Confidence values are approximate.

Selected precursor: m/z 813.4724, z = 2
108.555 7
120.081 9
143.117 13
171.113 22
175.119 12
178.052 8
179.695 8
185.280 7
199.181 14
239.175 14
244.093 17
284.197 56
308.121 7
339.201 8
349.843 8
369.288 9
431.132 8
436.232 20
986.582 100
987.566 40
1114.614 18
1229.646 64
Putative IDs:
* LGLIDQPLQLVFNR (prob. 0.90)
Mods: none; Formula: C75H124N20O20
Peak identities: immonium F 120.081 | a2 143.117 | b2 171.113 | y1 175.119 | int DQ 244.093 | b3 284.197 | int QPL 339.201 | y3 436.232 | y8 986.582

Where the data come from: The peptides come from proteins digested with trypsin. For these measurements the instrument was Orbitrap Fusion. Note that fragments of known charge are reported as if singly charged.